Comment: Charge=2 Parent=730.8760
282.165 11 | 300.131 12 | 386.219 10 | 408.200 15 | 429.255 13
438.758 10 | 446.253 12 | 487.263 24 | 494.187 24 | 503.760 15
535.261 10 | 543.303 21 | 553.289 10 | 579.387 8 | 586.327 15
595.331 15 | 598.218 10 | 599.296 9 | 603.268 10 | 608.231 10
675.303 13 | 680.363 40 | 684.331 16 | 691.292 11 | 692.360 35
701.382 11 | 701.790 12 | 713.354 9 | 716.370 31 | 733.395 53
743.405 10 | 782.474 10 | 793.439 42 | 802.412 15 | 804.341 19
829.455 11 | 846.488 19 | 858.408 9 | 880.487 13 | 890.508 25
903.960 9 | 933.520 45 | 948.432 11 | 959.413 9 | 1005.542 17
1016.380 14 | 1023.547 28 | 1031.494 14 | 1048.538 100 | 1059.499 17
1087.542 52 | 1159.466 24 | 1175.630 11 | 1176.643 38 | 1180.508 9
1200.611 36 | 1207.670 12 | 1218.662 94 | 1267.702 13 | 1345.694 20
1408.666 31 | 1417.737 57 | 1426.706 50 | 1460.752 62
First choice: NQGLDSLFR[Deamidated]ANPK
Probability: 0.60
Annotation: 300.131 [b3], 586.327 [y5], 716.370 [y6-NH3], 733.395 [y6], 829.455 [y7-NH3], 846.488 [y7], 858.408 [b8-NH3], 933.520 [y8], 1048.538 [y9], 1218.662 [y11], 1460.752 [precursor]

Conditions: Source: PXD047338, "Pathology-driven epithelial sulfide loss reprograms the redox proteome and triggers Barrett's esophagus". Biological source: Homo sapiens. Protein digestion was performed with trypsin. MS used: timsTOF Pro 2.